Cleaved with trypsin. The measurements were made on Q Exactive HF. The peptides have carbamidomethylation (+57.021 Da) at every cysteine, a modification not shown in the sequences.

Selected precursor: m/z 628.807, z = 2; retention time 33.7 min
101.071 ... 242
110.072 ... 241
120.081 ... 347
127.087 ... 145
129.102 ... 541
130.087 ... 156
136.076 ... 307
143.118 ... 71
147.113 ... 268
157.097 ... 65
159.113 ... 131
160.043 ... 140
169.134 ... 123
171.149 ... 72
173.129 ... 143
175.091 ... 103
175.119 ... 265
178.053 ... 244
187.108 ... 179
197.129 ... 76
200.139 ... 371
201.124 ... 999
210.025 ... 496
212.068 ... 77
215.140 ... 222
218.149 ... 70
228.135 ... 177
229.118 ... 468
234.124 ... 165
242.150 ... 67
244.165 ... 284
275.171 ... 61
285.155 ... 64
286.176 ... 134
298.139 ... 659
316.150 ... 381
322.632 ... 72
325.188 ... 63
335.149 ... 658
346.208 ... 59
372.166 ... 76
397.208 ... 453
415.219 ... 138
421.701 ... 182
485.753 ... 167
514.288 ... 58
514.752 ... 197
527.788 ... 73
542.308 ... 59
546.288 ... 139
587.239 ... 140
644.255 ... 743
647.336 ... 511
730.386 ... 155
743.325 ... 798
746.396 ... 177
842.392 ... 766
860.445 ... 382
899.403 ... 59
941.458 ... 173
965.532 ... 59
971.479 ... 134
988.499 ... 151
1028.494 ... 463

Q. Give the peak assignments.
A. a2 at 201.12, y6 at 743.33, y7 at 842.39, y5 at 644.26, b3-H2O at 298.14, y2 at 335.15, int VG-CO at 129.10, b2 at 229.12, y9 at 1028.49, b4-H2O at 397.21, b3 at 316.15, y1 at 175.12, H immonium at 110.07, y9^2 at 514.75, y7^2 at 421.70, int SV at 187.11, y8 at 941.46, y4 at 587.24, b4 at 415.22, int SVV at 286.18, int SV-CO at 159.11, y6^2 at 372.17, y5^2 at 322.63, int VG at 157.10, b5 at 514.29

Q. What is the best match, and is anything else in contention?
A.
1. DISVVVGHDCR: 0.99

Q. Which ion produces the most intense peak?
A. For m/z 201.124, the assignment is a2: the first 2 residues (DI), charge 1+, minus CO.

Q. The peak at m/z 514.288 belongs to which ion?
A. Ion: b5. m/z: 514.288. Corresponds to the first 5 residues (DISVV), charge 1+.